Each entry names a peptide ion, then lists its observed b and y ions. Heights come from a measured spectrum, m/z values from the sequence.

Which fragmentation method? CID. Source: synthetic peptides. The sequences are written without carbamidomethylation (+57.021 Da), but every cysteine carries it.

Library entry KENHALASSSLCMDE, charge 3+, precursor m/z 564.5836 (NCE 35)
255.127	1	b4^2
258.145	2	b2
263.087	12	y2
290.646	1	b5^2
347.188	1	b6^2
372.188	1	b3
382.706	3	b7^2
394.128	7	y3
426.222	3	b8^2
469.738	2	b9^2
509.247	9	b4
513.254	5	b10^2
554.159	8	y4
569.796	2	b11^2
580.284	1	b5
649.812	46	b12^2
667.243	6	y5
693.368	1	b6
715.332	73	b13^2
717.803	1	y13^2
754.275	1	y6
764.405	4	b7
772.845	100	b14^2
782.324	2	y14^2
841.307	1	y7
851.437	3	b8
928.339	1	y8
938.469	1	b9
999.376	2	y9
1025.501	1	b10
1112.460	1	y10
1138.585	1	b11
1183.497	1	y11
1298.616	1	b12

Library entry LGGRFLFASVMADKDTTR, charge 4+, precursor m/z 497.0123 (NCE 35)
171.113	1	b2
175.119	1	y1
189.111	1	y3^2
228.134	1	b3
246.624	1	y4^2
266.156	1	b5^2
276.167	1	y2
310.672	2	y5^2
322.698	4	b6^2
346.175	1	y9^3
368.185	1	y6^2
375.185	2	y10^3
377.214	2	y3
384.235	2	b4
396.232	6	b7^2
398.864	2	y11^3
403.704	4	y7^2
431.750	4	b8^2
447.887	8	y12^3
469.224	19	y8^2
475.266	3	b9^2
485.582	2	y13^3
492.241	1	y4
498.603	1	b14^3
518.758	8	y9^2
524.801	1	b10^2
531.304	4	b5
534.605	1	y14^3
562.274	22	y10^2
570.628	1	b16^3
586.638	1	y15^3
590.321	2	b11^2
597.793	23	y11^2
604.310	1	b17^3
605.645	27	y16^3
620.336	1	y5
624.653	100	y17^3
644.388	7	b6
671.327	24	y12^2
683.353	1	b13^2
727.869	1	y13^2
735.363	1	y6
747.400	1	b14^2
791.456	3	b7
801.403	1	y14^2
806.400	1	y7
862.493	1	b8
879.454	1	y15^2
936.475	1	y17^2
937.441	1	y8
949.525	1	b9
1036.509	1	y9
1048.594	1	b10

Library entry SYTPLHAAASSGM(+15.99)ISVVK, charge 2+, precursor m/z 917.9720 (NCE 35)
345.250	2	y3
352.150	4	b3
432.282	16	y4
449.203	2	b4
456.732	8	b9^2
462.247	4	y9^2
497.766	7	y10^2
500.248	2	b10^2
533.284	5	y11^2
545.366	12	y5
562.287	8	b5
568.803	4	y12^2
572.275	6	b12^2
637.332	33	y13^2
692.401	7	y6
699.346	35	b6
702.335	10	b14^2
742.401	100	y15^2
745.851	3	b15^2
749.423	18	y7
770.383	55	b7
792.924	37	y16^2
795.385	16	b16^2
836.455	22	y8
841.420	30	b8
874.456	78	y17^2
912.457	5	b9
923.487	6	y9
994.524	44	y10
999.489	12	b10
1065.561	68	y11
1086.521	5	b11
1136.598	63	y12
1143.543	7	b12
1273.657	34	y13
1290.578	8	b13
1386.741	2	y14
1403.662	12	b14
1483.794	6	y15
1490.694	8	b15
1589.763	4	b16
1688.831	6	b17

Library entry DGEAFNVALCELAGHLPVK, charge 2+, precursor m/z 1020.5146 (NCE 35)
302.098	2	b3
343.234	24	y3
373.135	4	b4
456.318	14	y4
482.285	1	y9^2
520.204	4	b5
562.300	1	y10^2
593.377	5	y5
634.247	2	b6
650.398	28	y6
654.361	2	y12^2
703.895	3	y13^2
721.436	24	y7
733.315	20	b7
760.916	9	y14^2
792.859	1	b15^2
804.352	9	b8
834.451	34	y15^2
834.520	34	y8
849.401	3	b16^2
869.969	17	y16^2
917.436	16	b9
934.490	5	y17^2
947.462	6	b18^2
963.001	65	y18^2
963.562	65	y9
1077.467	2	b10
1123.593	59	y10
1206.510	4	b11
1236.677	52	y11
1307.714	100	y12
1319.594	7	b12
1390.631	7	b13
1406.782	21	y13
1447.652	2	b14
1520.825	15	y14
1584.711	16	b15
1667.894	2	y15
1697.795	36	b16
1794.848	1	b17
1867.974	1	y17
1893.916	3	b18

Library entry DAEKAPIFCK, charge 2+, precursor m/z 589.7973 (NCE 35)
187.071	6	b2
258.127	6	b5^2
307.143	15	y2
316.114	9	b3
332.678	1	y5^2
363.195	1	b7^2
368.197	1	y6^2
432.244	13	y7^2
436.729	2	b8^2
444.209	13	b4
454.212	19	y3
515.246	38	b5
532.284	39	y9^2
567.296	3	y4
612.299	1	b6
664.349	100	y5
725.383	12	b7
735.386	73	y6
863.481	25	y7
872.451	16	b8
992.523	4	y8
1032.482	19	b9

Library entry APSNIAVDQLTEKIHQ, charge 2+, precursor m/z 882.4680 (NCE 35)
256.129	1	b3
284.135	10	y2
370.172	4	b4
397.219	5	y3
483.256	13	b5
525.314	17	y4
554.293	6	b6
556.291	1	y9^2
605.825	1	y10^2
641.344	3	y11^2
653.362	10	b7
654.357	10	y5
684.362	1	b13^2
697.886	6	y12^2
740.904	3	b14^2
755.405	31	y6
768.389	26	b8
798.423	27	y14^2
809.433	100	b15^2
846.949	12	y15^2
868.489	8	y7
896.447	2	b9
996.547	26	y8
1009.531	6	b10
1110.579	8	b11
1111.574	45	y9
1210.643	26	y10
1239.622	10	b12
1281.680	44	y11
1367.717	7	b13
1394.764	4	y12
1480.801	32	b14
1508.807	1	y13
1595.839	3	y14
1617.859	2	b15

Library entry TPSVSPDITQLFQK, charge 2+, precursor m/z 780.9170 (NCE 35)
275.171	1	y2
286.140	2	b3
385.208	8	b4
422.240	8	y3
439.261	1	y7^2
472.240	13	b5
535.324	6	y4
545.301	10	y9^2
569.293	1	b6
588.817	12	y10^2
638.351	1	y11^2
663.382	5	y5
681.867	3	y12^2
684.320	5	b7
730.393	19	y13^2
764.430	19	y6
797.404	3	b8
877.514	9	y7
898.452	2	b9
992.541	6	y8
1026.510	4	b10
1089.594	100	y9
1139.594	7	b11
1176.626	93	y10
1275.694	11	y11
1286.663	3	b12
1362.726	12	y12
1414.721	3	b13

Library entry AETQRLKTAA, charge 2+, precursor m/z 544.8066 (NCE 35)
161.092	2	y2
201.087	18	b2
252.163	1	y5^2
262.140	6	y3
302.135	6	b3
330.214	3	y6^2
350.193	2	b6^2
390.235	10	y4
394.243	4	y7^2
414.240	16	b7^2
430.193	3	b4
444.767	72	y8^2
464.764	100	b8^2
500.283	100	b9^2
503.319	17	y5
509.288	35	y9^2
586.294	12	b5
659.420	10	y6
699.378	28	b6
787.478	10	y7
827.473	90	b7
888.526	23	y8
928.521	5	b8
1017.569	1	y9

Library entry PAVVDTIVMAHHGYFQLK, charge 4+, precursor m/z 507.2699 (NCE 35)
147.113	1	y1
169.097	1	b2
260.197	1	y2
268.166	1	b3
298.161	1	y7^3
367.234	2	b4
367.526	2	y9^3
378.208	1	y6^2
388.255	1	y3
411.206	4	y10^3
424.557	3	b12^3
443.564	2	b13^3
444.229	31	y11^3
481.924	13	y12^3
482.261	13	b5
497.919	13	b14^3
515.267	4	y8^2
515.606	4	y13^3
535.324	2	y4
550.785	9	y9^2
553.949	1	y14^3
583.309	18	b6
586.971	1	y15^3
616.306	53	y10^2
619.994	6	y16^3
627.322	1	b17^3
636.332	1	b12^2
643.673	5	y17^3
664.843	1	b13^2
665.840	100	y11^2
696.393	9	b7
698.387	1	y5
722.382	5	y12^2
746.374	1	b14^2
755.409	2	y6
772.906	1	y13^2
795.461	3	b8
819.909	1	b15^2
830.419	1	y14^2
879.953	1	y15^2
883.938	1	b16^2
892.468	1	y7
926.502	1	b9
929.488	1	y16^2
997.539	1	b10
1029.526	1	y8
1100.564	1	y9

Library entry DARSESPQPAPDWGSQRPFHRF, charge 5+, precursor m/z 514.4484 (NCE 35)
166.086	3	y1
172.090	1	b3^2
187.071	2	b2
230.127	1	y3^2
235.127	1	y5^3
280.127	1	b5^2
287.161	1	y6^3
322.187	1	y2
323.643	8	b6^2
343.172	3	b3
352.187	1	y5^2
358.858	4	y8^3
372.170	25	b7^2
430.204	4	b4
430.238	4	y6^2
436.199	6	b8^2
459.246	2	y3
478.234	9	y11^3
484.725	16	b9^2
494.267	8	y7^2
520.244	13	b10^2
534.264	9	y13^3
537.783	14	y8^2
559.247	14	b5
606.315	24	y4
609.301	12	y15^3
622.622	2	b17^3
626.284	9	b12^2
641.652	20	y16^3
646.279	100	b6
659.334	38	y10^2
670.662	4	y17^3
703.367	5	y5
716.847	14	y11^2
719.323	2	b13^2
742.687	1	y19^3
743.332	3	b7
747.834	1	b14^2
749.682	1	b20^3
765.373	69	y12^2
791.350	1	b15^2
800.892	2	y13^2
801.716	1	b21^3
818.400	1	y21^3
849.418	2	y14^2
855.379	1	b16^2
859.469	1	y6
871.390	16	b8
913.448	1	y15^2
961.974	1	y16^2
968.443	1	b9
1005.490	1	y17^2
1039.480	1	b10
1055.490	1	b19^2
1124.020	1	b20^2